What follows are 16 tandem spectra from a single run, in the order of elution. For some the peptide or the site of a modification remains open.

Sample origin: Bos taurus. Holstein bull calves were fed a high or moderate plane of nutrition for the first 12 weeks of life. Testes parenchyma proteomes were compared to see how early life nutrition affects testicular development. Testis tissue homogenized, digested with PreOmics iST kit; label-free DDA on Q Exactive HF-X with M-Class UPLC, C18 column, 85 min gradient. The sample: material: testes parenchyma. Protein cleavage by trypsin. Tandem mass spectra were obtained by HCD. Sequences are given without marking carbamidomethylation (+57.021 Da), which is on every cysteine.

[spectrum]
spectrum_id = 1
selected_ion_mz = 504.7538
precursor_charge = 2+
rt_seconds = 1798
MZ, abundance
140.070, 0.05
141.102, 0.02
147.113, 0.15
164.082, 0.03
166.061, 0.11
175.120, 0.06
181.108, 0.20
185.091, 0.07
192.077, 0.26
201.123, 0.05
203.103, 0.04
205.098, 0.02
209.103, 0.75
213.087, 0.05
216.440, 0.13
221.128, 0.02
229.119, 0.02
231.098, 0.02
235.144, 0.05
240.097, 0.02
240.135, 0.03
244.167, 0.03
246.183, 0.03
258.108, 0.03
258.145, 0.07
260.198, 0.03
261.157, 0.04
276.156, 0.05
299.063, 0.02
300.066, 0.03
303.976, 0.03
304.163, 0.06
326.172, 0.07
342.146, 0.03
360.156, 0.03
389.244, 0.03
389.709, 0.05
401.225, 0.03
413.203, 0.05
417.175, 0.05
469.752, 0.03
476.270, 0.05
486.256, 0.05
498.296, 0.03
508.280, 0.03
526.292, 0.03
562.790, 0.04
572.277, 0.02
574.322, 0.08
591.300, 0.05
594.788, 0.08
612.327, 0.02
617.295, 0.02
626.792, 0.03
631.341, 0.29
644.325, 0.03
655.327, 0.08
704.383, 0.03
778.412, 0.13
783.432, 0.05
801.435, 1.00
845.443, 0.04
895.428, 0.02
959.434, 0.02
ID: ETFGAEQVK (0.98)
Calculated mass: 1007.4924 Da; Precursor mass error: +0.7 ppm; Explained intensity: 19%; Order not shown by the fragments: E1-T2, A5-Q7
Peak identities: 147.113 y1, 203.103 a2, 213.087 b2-H2O, 231.098 b2, 246.183 y2, 360.156 b3-H2O, 389.709 y7++, 417.175 b4-H2O, 486.256 y4-NH3, 574.322 y5, 631.341 y6, 778.412 y7
Probable second peptide in the scan: AHPLDSLEK [z=2] - 209.103 b2, 276.156 y2, 389.244 y3, 476.270 y4, 591.300 y5, 704.383 y6, 801.435 y7

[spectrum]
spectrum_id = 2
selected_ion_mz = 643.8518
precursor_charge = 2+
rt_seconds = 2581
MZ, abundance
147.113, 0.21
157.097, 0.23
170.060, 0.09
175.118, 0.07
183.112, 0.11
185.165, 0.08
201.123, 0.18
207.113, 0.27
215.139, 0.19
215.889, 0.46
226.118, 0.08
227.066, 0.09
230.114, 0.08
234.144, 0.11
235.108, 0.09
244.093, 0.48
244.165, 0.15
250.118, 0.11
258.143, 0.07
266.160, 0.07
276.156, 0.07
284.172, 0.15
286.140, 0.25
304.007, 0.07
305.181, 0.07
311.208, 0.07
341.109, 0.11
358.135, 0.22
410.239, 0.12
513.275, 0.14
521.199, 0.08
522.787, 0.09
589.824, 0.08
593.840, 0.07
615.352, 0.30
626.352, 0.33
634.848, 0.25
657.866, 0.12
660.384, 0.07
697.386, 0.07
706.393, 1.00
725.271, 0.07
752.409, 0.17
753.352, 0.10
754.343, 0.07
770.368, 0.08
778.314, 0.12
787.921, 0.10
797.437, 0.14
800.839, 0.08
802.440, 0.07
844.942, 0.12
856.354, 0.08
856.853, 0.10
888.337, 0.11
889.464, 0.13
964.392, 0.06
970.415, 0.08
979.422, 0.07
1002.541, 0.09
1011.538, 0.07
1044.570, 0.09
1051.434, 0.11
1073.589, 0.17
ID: EIEILRQEEK (0.90)
Calculated mass: 1285.6878 Da; Precursor mass error: +1.0 ppm; Explained intensity: 12%; Order not shown by the fragments: E1-I2, E3-I4, L5-E8
Peak identities: 147.113 y1, 215.139 a2, 258.143 y2-H2O, 276.156 y2, 522.787 y8++, 634.848 precursor-H2O++, 802.440 y6, 1011.538 b8, 1044.570 y8

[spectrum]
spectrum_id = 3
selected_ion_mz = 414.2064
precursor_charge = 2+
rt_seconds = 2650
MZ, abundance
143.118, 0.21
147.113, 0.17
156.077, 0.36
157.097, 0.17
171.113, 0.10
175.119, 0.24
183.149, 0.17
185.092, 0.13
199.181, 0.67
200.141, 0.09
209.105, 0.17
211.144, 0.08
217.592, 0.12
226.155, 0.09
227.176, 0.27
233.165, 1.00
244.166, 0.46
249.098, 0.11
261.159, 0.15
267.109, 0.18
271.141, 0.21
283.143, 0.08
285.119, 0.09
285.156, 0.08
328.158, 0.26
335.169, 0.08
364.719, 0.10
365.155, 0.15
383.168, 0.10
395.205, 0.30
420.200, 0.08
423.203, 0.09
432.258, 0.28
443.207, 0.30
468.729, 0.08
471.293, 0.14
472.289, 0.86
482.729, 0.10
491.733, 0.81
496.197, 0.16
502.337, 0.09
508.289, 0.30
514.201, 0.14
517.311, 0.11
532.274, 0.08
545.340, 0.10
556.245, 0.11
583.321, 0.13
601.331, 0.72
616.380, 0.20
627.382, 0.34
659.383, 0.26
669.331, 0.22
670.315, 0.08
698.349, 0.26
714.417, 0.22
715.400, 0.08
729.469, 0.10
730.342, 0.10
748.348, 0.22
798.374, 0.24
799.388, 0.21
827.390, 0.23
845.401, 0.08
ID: DGFIYGR (0.85); alternatively anything else (0.15)
Calculated mass: 826.3974 Da; Precursor mass error: +1.1 ppm; Explained intensity: 6%; Order not shown by the fragments: D1-F3, Y5-G6
Peak identities: 175.119 y1, 395.205 y3, 508.289 y4

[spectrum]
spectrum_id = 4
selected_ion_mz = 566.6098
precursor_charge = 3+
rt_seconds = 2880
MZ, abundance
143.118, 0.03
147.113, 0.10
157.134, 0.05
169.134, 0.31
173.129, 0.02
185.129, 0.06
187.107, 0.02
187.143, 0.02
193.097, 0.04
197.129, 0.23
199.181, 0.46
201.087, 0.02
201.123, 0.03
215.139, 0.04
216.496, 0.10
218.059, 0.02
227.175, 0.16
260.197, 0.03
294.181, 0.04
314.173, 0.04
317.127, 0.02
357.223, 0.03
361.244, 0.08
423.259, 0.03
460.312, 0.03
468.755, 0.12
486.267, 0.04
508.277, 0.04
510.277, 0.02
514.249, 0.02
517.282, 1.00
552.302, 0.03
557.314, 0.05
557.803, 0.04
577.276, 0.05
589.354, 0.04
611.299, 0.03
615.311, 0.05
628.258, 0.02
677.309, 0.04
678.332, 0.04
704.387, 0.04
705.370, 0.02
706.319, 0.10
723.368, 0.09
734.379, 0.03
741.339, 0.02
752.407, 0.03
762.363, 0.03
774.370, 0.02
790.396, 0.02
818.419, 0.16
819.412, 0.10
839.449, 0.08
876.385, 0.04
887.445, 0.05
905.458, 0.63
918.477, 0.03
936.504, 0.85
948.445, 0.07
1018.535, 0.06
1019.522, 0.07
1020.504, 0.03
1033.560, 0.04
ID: RSLEEM[Oxidation]NVNTDVFK (0.90)
Calculated mass: 1696.8090 Da; Precursor mass error: -0.9 ppm; Explained intensity: 12%; Order not shown by the fragments: R1-L3, M6-N7, N9-T10
Peak identities: 147.113 y1, 197.129 y3++, 294.181 y2, 357.223 b3, 486.267 b4, 508.277 y4, 615.311 b5, 723.368 y6, 762.363 y13-H2O++, 876.385 b7, 1019.522 y9-CH4SO
Probable second peptide in the scan: LLSNDEVTIK [z=2] - 227.175 b2, 260.197 y2, 361.244 y3, 460.312 y4, 589.354 y5, 704.387 y6, 905.458 y8, 1018.535 y9

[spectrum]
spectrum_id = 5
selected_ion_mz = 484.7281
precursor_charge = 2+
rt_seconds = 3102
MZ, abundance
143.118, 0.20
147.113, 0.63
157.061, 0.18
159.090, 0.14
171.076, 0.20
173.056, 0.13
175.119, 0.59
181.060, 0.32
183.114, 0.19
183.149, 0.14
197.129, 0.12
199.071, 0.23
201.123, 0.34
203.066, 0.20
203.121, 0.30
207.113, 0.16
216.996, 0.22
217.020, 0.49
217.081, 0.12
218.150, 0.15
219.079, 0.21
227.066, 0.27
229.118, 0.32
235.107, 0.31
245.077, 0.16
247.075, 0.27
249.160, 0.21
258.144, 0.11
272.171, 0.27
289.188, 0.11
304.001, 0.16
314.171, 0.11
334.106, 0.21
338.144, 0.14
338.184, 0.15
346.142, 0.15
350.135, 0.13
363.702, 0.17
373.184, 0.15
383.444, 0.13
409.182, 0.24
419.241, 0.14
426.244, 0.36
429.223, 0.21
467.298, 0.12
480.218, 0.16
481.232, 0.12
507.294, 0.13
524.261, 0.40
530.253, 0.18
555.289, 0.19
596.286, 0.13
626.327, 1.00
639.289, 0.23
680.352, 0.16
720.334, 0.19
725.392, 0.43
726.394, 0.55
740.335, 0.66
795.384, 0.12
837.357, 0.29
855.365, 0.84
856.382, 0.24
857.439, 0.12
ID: IDTDWYR (0.99)
Calculated mass: 967.4399 Da; Precursor mass error: +1.8 ppm; Explained intensity: 25%; Order not shown by the fragments: none
Peak identities: 159.090 imm. W, 175.119 y1, 201.123 a2, 229.118 b2, 338.184 y2, 524.261 y3, 639.289 y4, 740.335 y5, 837.357 y6-H2O, 855.365 y6

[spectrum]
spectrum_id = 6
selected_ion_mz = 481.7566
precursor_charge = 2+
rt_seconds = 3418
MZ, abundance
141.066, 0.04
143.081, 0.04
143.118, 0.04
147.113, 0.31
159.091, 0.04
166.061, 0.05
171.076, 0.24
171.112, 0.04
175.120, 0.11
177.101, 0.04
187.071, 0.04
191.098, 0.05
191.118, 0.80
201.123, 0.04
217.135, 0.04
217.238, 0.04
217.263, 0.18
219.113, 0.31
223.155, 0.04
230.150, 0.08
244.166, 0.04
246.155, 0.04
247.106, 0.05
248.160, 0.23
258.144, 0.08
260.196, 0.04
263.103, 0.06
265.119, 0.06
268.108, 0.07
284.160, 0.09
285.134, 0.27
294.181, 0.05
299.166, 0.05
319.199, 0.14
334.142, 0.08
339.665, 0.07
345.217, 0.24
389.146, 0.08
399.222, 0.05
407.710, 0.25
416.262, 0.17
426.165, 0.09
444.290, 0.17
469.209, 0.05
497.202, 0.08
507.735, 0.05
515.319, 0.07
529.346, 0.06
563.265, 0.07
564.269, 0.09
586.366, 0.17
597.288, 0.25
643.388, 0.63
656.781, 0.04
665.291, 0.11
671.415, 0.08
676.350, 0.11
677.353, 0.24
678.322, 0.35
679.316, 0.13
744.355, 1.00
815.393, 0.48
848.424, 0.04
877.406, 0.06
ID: DGFGGLAVAR (0.90)
Calculated mass: 961.4981 Da; Precursor mass error: +0.5 ppm; Explained intensity: 13%; Order not shown by the fragments: D1-F3, A7-V8
Peak identities: 175.120 y1, 246.155 y2, 416.262 y4, 529.346 y5, 586.366 y6, 643.388 y7
Probable second peptide in the scan: FAFDYATK [z=2] - 147.113 y1, 219.113 b2, 248.160 y2, 319.199 y3, 597.288 y5, 744.355 y6, 815.393 y7

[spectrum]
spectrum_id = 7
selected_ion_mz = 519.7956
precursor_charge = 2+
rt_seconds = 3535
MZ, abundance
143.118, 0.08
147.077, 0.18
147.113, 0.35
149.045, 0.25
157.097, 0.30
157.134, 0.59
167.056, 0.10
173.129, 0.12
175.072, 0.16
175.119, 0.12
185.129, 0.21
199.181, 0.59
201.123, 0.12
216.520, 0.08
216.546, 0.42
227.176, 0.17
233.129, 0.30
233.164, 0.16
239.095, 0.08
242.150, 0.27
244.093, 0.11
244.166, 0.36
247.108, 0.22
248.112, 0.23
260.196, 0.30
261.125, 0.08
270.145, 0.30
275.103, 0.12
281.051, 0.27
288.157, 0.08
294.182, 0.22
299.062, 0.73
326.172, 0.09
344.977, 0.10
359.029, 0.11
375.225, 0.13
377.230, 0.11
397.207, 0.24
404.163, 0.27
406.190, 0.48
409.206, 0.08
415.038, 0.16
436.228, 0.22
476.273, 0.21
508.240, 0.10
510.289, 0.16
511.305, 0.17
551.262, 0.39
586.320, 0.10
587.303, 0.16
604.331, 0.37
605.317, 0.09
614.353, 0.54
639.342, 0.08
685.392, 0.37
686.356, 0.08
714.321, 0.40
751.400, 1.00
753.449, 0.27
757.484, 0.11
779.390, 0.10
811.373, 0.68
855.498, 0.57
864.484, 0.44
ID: GVEPDIAIPK (0.90)
Calculated mass: 1037.5757 Da; Precursor mass error: +0.9 ppm; Explained intensity: 11%; Order not shown by the fragments: G1-V2, P4-I8
Peak identities: 147.113 y1, 157.097 b2, 244.166 y2, 377.230 y7++, 753.449 y7, 864.484 y8-H2O

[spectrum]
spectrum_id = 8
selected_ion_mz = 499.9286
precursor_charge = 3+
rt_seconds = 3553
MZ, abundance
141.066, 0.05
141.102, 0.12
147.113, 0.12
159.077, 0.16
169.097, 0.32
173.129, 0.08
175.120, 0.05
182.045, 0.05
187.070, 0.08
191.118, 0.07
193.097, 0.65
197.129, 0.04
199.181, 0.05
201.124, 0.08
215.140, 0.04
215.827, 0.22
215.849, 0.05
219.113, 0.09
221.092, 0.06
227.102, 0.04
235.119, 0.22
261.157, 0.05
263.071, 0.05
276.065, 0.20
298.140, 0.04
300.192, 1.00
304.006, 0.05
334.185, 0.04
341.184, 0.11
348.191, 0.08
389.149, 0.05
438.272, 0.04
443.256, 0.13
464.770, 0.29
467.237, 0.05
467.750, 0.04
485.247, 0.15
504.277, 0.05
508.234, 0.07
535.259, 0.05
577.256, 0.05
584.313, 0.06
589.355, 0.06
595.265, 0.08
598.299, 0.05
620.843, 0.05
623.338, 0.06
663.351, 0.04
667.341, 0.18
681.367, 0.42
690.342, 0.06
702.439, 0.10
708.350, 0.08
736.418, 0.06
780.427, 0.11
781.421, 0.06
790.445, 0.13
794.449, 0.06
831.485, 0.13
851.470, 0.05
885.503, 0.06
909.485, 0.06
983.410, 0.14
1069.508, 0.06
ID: DAADVVHPSFLAQK (0.70); alternatively MRRGPPSQPSTAGR (0.05); alternatively anything else (0.25)
More than one peptide fits the precursor and some of the fragments.
Peak identities, taking the likeliest candidate: 147.113 y1, 159.077 a2, 187.070 b2, 620.843 y11++, 667.341 b13-H2O++, 790.445 y7, 909.485 y8-H2O

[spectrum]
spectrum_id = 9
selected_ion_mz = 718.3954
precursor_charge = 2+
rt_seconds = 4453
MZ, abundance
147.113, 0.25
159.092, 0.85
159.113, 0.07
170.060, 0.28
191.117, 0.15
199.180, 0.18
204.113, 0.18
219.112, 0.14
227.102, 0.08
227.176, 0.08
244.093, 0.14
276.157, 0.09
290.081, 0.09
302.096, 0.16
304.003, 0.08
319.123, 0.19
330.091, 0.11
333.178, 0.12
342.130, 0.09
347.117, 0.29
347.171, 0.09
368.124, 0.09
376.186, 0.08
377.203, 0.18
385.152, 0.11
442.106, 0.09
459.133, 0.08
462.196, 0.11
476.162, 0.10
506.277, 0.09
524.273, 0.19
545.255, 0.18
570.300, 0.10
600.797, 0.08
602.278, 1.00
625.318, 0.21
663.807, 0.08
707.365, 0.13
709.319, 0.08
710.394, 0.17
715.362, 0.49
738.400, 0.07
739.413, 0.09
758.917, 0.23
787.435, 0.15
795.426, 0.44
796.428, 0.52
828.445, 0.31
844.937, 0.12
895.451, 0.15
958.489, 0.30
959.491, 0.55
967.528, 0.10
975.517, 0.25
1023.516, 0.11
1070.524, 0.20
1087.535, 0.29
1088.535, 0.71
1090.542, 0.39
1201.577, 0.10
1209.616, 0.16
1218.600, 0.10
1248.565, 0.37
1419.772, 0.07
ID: LLSVQQDFTSGLK (0.65); alternatively anything else (0.35)
Peak identities: 147.113 y1, 199.180 a2, 227.176 b2, 895.451 y8, 1023.516 y9, 1209.616 y11
Probable second peptide in the scan: FAQDFLIGPDGEK [z=2] - 219.112 b2, 276.157 y2, 333.178 y3, 347.171 b3, 462.196 b4, 545.255 y5, 602.278 y6, 715.362 y7, 828.445 y8, 975.517 y9, 1090.542 y10, 1218.600 y11

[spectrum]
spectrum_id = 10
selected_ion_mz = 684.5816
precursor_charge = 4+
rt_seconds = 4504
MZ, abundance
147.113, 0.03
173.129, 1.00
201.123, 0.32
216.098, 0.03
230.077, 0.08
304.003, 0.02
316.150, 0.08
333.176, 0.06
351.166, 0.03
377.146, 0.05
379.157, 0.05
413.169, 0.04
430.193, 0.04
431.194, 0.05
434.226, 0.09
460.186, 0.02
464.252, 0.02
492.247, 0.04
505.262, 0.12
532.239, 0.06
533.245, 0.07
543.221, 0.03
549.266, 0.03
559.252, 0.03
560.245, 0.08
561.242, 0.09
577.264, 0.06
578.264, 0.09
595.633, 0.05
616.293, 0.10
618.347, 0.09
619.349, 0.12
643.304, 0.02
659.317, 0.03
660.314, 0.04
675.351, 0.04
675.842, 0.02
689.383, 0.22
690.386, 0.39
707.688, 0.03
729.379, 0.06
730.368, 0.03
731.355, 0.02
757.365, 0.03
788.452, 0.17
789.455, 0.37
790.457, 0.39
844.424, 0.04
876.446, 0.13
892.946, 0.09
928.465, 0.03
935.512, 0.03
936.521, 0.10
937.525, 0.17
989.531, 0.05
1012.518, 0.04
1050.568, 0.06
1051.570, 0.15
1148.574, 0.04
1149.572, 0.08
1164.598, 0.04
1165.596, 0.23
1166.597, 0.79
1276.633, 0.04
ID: GGPAGSMGPPAAPSSFRPEDELEHLTK (0.90)
Calculated mass: 2734.3021 Da; Precursor mass error: -1.7 ppm; Explained intensity: 7%; Order not shown by the fragments: G1-G8, P10-A11, F16-T26
Peak identities: 147.113 y1, 505.262 y12+++, 595.633 y15+++, 675.351 y18+++, 707.688 y19+++, 844.424 y14++, 892.946 y15++, 928.465 y16++, 1012.518 y18++

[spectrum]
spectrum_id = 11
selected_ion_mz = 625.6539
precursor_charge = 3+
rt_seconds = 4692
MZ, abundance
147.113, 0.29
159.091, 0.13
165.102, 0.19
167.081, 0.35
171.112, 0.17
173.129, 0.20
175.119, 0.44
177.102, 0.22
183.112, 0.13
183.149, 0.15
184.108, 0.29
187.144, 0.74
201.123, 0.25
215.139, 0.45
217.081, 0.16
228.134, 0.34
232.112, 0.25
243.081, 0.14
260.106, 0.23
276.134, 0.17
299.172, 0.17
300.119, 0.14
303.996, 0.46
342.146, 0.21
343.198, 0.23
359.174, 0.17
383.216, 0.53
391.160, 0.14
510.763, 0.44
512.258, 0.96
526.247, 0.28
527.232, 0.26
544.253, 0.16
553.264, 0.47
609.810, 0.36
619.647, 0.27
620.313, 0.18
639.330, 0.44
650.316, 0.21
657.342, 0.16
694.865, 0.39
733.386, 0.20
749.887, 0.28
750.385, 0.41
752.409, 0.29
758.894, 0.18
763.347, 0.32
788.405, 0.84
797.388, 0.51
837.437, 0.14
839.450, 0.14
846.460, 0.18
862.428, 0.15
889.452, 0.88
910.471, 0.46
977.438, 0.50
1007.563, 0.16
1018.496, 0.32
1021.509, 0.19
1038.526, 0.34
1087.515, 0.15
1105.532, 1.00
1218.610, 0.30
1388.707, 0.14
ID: QMVQGLLSETYLEAHR (0.99)
Calculated mass: 1873.9356 Da; Precursor mass error: +2.3 ppm; Explained intensity: 60%; Order not shown by the fragments: Q1-M2, Y11-L12, A14-H15
Peak identities: 171.112 int(GL), 173.129 int(LS-CO), 175.119 y1, 183.112 int(LS-H2O), 201.123 int(LS), 217.081 int(SE), 228.134 int(VQ), 232.112 a2, 243.081 b2-NH3, 260.106 b2, 299.172 int(QGL), 342.146 b3-NH3, 359.174 b3, 383.216 y3, 512.258 y4, 526.247 b5-H2O, 527.232 b5-NH3, 544.253 b5, 553.264 y9++, 609.810 y10++, 619.647 precursor-H2O+++, 639.330 b6-H2O, 657.342 b6, 694.865 y12++, 749.887 y13-H2O++, 750.385 y13-NH3++, 752.409 b7-H2O, 758.894 y13++, 788.405 y6, 839.450 b8-H2O, 889.452 y7, 1018.496 y8, 1087.515 y9-H2O, 1105.532 y9, 1218.610 y10, 1388.707 y12

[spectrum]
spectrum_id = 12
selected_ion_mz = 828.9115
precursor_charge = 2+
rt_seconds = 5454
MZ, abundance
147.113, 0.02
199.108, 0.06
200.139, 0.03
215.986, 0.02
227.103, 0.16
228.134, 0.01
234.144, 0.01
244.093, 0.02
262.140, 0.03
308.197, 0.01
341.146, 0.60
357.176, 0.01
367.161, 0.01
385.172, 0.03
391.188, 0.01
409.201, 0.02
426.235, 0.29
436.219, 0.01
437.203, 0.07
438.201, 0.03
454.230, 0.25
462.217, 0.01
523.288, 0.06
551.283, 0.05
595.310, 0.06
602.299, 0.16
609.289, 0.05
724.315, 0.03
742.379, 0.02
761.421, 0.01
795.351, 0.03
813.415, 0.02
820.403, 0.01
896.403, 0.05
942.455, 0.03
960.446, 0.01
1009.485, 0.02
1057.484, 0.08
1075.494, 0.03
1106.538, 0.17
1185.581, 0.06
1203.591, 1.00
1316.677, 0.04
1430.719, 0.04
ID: EPQVPEEEKSISER (0.75); alternatively anything else (0.25)
Peak identities: 199.108 a2, 200.139 int(QV-CO), 227.103 b2, 228.134 int(QV), 426.235 a4, 436.219 b4-H2O, 437.203 b4-NH3, 454.230 b4, 523.288 a5, 551.283 b5, 602.299 y10++, 820.403 precursor-NH3++, 1106.538 y9, 1185.581 y10-H2O, 1203.591 y10, 1430.719 y12

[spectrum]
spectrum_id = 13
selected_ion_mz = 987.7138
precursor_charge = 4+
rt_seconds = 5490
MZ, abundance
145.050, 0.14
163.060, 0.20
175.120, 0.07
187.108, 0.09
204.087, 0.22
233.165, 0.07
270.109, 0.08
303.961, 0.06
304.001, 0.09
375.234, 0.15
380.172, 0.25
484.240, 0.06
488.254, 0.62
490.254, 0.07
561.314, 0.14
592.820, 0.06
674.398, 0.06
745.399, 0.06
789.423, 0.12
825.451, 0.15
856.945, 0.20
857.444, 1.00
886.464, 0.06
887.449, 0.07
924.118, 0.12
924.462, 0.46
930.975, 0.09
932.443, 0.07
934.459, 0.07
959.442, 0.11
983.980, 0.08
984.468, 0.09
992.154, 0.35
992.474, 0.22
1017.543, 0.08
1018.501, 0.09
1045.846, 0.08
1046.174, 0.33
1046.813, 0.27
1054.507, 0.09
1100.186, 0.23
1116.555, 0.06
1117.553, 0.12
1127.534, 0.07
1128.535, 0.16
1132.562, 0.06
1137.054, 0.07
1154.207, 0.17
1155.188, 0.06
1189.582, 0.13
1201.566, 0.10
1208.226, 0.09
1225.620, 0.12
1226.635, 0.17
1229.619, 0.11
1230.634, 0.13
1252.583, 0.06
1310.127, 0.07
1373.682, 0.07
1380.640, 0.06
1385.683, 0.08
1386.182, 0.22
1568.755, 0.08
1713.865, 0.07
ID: NLHTHHFPSPLTNNQEVSAFGEDGEGDDLDLWTVR (0.90)
Calculated mass: 3946.8147 Da; Precursor mass error: +2.9 ppm; Explained intensity: 13%; Order not shown by the fragments: N1-P8, S9-V17, S18-E25, D28-L29, T33-V34
Peak identities: 175.120 y1, 375.234 y3, 561.314 y4, 674.398 y5, 789.423 y6, 983.980 b17++, 984.468 b8, 1017.543 y8, 1018.501 b18-H2O++, 1054.507 b19-NH3++, 1127.534 b20-H2O++, 1132.562 y9, 1189.582 y10

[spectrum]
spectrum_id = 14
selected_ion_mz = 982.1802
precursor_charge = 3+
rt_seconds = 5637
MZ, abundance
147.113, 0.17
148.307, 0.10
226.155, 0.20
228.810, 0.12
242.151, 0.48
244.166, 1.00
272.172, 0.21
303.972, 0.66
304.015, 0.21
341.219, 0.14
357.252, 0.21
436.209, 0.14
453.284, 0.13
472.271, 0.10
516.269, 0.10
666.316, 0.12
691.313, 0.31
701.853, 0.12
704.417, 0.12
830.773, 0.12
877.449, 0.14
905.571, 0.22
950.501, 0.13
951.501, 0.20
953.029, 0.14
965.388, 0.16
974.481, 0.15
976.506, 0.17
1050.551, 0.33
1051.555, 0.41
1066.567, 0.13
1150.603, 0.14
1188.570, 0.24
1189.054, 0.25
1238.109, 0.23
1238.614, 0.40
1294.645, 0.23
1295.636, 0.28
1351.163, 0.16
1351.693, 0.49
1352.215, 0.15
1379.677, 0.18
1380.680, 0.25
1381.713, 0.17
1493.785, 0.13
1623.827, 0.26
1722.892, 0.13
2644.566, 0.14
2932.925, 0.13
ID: ALDQNMEHTPVVFEDVTLHQAVILPK (0.90)
Calculated mass: 2943.5164 Da; Precursor mass error: +0.8 ppm; Explained intensity: 34%; Order not shown by the fragments: A1-L2, D3-T9, P10-L18, H19-A21
Peak identities: 147.113 y1, 226.155 y2-H2O, 244.166 y2, 357.252 y3, 453.284 y8++, 905.571 y8, 953.029 y17++, 976.506 precursor-NH3+++, 1188.570 b21++, 1238.109 b22++, 1238.614 b22++ isotope, 1294.645 b23++, 1351.163 b24++, 1380.680 y24++

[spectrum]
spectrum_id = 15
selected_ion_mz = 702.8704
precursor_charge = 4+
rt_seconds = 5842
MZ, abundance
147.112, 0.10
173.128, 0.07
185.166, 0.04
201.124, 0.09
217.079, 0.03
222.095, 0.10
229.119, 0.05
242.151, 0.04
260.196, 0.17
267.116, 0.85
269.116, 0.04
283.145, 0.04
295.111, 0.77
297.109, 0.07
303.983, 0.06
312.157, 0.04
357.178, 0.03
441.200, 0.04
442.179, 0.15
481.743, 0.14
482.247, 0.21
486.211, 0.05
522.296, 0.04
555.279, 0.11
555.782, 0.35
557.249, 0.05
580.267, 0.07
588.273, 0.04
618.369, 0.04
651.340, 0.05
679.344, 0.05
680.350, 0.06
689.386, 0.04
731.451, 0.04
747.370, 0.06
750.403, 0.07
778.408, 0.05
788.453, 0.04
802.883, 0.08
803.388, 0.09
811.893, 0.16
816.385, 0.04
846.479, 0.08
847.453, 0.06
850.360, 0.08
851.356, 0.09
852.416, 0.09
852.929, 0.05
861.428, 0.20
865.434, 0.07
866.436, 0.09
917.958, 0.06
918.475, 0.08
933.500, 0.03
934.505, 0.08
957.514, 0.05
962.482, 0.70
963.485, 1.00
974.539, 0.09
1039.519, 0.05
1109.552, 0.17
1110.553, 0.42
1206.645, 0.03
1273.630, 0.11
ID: EVADEVTRPRPAGDEVLQDIQVMLK (0.90)
Calculated mass: 2807.4487 Da; Precursor mass error: +1.3 ppm; Explained intensity: 19%; Order not shown by the fragments: E1-V2, A3-D14, Q21-M23
Peak identities: 147.112 y1, 201.124 a2, 229.119 b2, 260.196 y2, 618.369 y5, 731.451 y6, 747.370 b14++, 802.883 b15-H2O++, 803.388 b15-NH3++, 811.893 b15++, 846.479 y7, 852.416 b16-H2O++, 852.929 b16-NH3++, 861.428 b16++, 917.958 b17++, 957.514 y8-NH3, 974.539 y8, 1039.519 b19++
Probable second peptide in the scan: MYFPDVEFDIK [z=2] - 295.111 b2, 442.179 b3, 522.296 y4, 651.340 y5, 750.403 y6, 865.434 y7, 962.482 y8, 1109.552 y9

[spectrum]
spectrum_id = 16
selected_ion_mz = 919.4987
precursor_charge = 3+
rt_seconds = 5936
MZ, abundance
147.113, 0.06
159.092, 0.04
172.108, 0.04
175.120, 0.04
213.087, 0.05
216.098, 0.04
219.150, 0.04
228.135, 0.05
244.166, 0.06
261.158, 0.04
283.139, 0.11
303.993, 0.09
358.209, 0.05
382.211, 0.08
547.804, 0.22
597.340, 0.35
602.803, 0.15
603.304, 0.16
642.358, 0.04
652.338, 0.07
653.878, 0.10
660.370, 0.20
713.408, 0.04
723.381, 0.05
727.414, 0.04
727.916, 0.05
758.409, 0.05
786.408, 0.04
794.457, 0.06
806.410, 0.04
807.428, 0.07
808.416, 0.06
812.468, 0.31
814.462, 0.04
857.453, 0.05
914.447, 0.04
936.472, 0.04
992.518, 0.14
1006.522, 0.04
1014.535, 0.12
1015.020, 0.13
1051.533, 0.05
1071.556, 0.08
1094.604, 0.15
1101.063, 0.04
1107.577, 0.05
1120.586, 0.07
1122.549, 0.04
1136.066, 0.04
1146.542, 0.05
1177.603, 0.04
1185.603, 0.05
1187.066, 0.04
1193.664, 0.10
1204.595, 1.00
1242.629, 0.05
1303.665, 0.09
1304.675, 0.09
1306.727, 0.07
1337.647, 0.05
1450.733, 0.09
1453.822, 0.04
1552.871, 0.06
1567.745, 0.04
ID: LFTHTIVPGQVLFVPDANFPSSTLR (0.99)
Calculated mass: 2755.4697 Da; Precursor mass error: +1.6 ppm; Explained intensity: 68%; Order not shown by the fragments: L1-F2, T3-I6, P8-Q10, P15-D16, A17-N18, P20-L24
Peak identities: 175.120 y1, 213.087 int(PD), 228.135 int(QV), 261.158 b2, 283.139 int(PGQ), 382.211 int(VPGQ), 547.804 b10++, 597.340 b11++, 602.803 y11++, 603.304 y11++ isotope, 642.358 y6-H2O, 652.338 y12++, 653.878 b12++, 660.370 y6, 713.408 b6, 727.414 b13++, 727.916 b13++ isotope, 794.457 b7-H2O, 807.428 y7, 812.468 b7, 992.518 y9, 1094.604 b10, 1193.664 b11, 1204.595 y11, 1303.665 y12, 1304.675 y12 isotope, 1450.733 y13, 1453.822 b13, 1552.871 b14